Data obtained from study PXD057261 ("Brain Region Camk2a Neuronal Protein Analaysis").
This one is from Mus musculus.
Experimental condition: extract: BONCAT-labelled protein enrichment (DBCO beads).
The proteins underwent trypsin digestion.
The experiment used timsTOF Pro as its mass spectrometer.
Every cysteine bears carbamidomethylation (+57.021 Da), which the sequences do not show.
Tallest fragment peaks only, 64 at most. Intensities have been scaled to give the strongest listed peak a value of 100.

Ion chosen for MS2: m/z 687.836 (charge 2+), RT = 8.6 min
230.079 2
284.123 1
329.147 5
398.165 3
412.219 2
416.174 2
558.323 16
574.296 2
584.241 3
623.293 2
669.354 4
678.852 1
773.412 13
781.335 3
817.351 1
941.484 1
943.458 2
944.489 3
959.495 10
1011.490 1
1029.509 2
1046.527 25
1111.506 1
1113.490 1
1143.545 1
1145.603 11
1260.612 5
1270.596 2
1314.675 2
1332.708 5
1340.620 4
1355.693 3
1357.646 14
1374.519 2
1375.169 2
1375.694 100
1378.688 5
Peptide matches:
#1 NDVSWSQPGEKK (prob. 99%)
From protein: Phosphatidylinositol-binding clathrin assembly protein (Picalm, Q7M6Y3)
Residues: 560-571
Species: Mus musculus
Precursor neutral mass: 1373.657 Da
Order not shown by the fragments: S6-Q7, P8-K12
Explained peaks: 230.079 -> b2, 284.123 -> PGE internal, 329.147 -> b3, 398.165 -> b4-18, 412.219 -> PGEK internal, 416.174 -> b4, 558.323 -> y5, 584.241 -> b5-18, 669.354 -> y6-17, 773.412 -> y7, 817.351 -> b7, 941.484 -> y8-18, 959.495 -> y8, 1029.509 -> y9-17, 1046.527 -> y9, 1145.603 -> y10, 1260.612 -> y11